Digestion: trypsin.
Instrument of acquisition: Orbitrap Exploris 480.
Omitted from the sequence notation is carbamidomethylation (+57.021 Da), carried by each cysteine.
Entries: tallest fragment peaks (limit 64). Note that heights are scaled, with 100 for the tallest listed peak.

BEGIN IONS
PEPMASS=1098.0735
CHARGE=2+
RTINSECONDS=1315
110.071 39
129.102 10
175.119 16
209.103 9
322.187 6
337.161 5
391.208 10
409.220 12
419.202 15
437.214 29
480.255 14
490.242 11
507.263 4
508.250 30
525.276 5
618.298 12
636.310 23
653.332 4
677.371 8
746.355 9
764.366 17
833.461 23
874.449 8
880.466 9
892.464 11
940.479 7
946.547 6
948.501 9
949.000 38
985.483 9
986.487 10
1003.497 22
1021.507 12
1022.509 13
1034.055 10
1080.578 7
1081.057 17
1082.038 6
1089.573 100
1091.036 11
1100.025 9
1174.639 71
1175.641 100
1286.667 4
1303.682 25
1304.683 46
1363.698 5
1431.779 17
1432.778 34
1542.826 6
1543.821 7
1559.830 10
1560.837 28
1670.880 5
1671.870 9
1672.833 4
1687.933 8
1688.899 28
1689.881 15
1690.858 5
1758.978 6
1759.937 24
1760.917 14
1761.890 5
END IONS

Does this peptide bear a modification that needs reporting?
Nope.

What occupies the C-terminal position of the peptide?
It is arginine (R).

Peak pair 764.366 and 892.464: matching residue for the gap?
Observed 128.098, residue mass 128.095, matched to lysine (K).

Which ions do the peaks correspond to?
m/z 175.119: y1 +R
m/z 322.187: y2 +F
m/z 677.371: y5 +NQL
m/z 833.461: y7 +GV
m/z 946.547: y8 +I
m/z 1174.639: y10 +PM
m/z 1303.682: y11 +E
m/z 1431.779: y12 +K
m/z 1559.830: y13 +Q
m/z 948.501: y16++ +HAQ
m/z 437.214: b4
m/z 508.250: b5 +A
m/z 636.310: b6 +Q
m/z 764.366: b7 +Q
m/z 892.464: b8 +K
m/z 1021.507: b9 +E
m/z 1286.667: y11-NH3
m/z 1670.880: y14-NH3
m/z 419.202: b4-H2O
m/z 490.242: b5-H2O
m/z 618.298: b6-H2O
m/z 746.355: b7-H2O
m/z 874.449: b8-H2O
m/z 1003.497: b9-H2O
m/z 409.220: a4
m/z 480.255: a5
m/z 209.103: int. HA
m/z 337.161: int. HAQ
m/z 110.071: immonium H
m/z 1022.509: b9 isotope
m/z 1175.641: y10 isotope
m/z 1671.870: y14-NH3 isotope

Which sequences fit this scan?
{"EGIHAQQKEPMIGVNQLFR": 0.99}

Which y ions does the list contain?
y1, y2, y5, y7, y8, y10, y11, y12, y13 and y16.